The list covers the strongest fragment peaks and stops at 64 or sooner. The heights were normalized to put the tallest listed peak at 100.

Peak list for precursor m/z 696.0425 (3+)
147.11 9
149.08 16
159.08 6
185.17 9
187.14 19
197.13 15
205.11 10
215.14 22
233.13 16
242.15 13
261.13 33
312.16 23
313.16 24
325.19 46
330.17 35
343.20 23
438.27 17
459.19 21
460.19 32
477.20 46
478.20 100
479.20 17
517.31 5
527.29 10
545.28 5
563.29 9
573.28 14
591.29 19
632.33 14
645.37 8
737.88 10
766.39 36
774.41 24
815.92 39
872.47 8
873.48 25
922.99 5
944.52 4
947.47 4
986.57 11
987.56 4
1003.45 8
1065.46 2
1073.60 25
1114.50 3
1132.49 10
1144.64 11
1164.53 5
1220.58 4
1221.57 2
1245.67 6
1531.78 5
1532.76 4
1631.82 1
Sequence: GAITIVGGGDTASLVEQQNKK (0.99)
Mods: none | Intensity explained: 36% | Cleavages seen: 14 of 20 | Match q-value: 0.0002 | Organism: Plasmodium falciparum | Measured neutral mass: 2085.106 Da | Residues the ladder does not order: G1-I3, G8-D10, Q18-K20
What each peak is:
147.11 9 y1
149.08 16 ?
159.08 6 ?
185.17 9 ?
187.14 19 ?
197.13 15 ?
205.11 10 ?
215.14 22 ?
233.13 16 ?
242.15 13 b3
261.13 33 ?
312.16 23 ?
313.16 24 ?
325.19 46 b4-H2O
330.17 35 ?
343.20 23 b4
438.27 17 b5-H2O
459.19 21 ?
460.19 32 ?
477.20 46 ?
478.20 100 ?
479.20 17 ?
517.31 5 y4
527.29 10 ?
545.28 5 ?
563.29 9 ?
573.28 14 ?
591.29 19 ?
632.33 14 ?
645.37 8 y5
737.88 10 y14²⁺
766.39 36 y15²⁺
774.41 24 y6
815.92 39 y16²⁺
872.47 8 y17²⁺
873.48 25 y7
922.99 5 y18²⁺
944.52 4 ?
947.47 4 ?
986.57 11 y8
987.56 4 ?
1003.45 8 ?
1065.46 2 ?
1073.60 25 y9
1114.50 3 ?
1132.49 10 ?
1144.64 11 y10
1164.53 5 ?
1220.58 4 ?
1221.57 2 ?
1245.67 6 y11
1531.78 5 y15
1532.76 4 ?
1631.82 1 ?

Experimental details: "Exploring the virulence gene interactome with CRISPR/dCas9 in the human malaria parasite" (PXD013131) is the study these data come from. Derived from Plasmodium falciparum 3D7. The sample: strain: 3D7. The digest was prepared with trypsin. Peptides were fragmented with HCD and the spectra were recorded on Q Exactive HF-X.